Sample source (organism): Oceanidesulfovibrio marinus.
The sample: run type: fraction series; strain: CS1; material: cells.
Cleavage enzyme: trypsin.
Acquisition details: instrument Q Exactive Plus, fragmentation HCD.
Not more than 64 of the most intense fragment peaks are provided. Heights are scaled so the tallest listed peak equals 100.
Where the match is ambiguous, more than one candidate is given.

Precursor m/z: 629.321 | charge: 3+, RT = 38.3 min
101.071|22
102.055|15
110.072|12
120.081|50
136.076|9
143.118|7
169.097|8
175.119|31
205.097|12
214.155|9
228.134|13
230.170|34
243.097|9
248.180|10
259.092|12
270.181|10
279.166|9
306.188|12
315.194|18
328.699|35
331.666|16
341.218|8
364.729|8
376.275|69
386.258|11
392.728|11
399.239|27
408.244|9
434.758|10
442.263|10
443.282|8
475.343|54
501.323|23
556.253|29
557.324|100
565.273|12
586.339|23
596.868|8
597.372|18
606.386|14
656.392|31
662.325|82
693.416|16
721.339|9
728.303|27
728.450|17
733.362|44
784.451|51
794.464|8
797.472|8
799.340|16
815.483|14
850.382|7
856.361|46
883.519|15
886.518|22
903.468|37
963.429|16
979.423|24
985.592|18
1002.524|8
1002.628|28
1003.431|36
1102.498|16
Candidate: [TMT6plex]-GVGNVQVFGAGDYSMR - 99%
PTMs: a TMT 6/10/11-plex tag on the N-terminus | Monoisotopic mass: 1884.9355 Da | Matched intensity: 38% | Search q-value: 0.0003 | Residues whose order the peaks leave open: G1-V2, G11-D12, Y13-M15
Matched peaks:
  101.071 Imm-Q
  120.081 Imm-F
  136.076 Imm-Y
  175.119 y1
  230.170 intact tag
  386.258 b2
  443.282 b3
  556.253 y4
  557.324 b4
  656.392 b5
  728.303 y6
  784.451 b6
  799.340 y7
  856.361 y8
  883.519 b7
  1003.431 y9
  1102.498 y10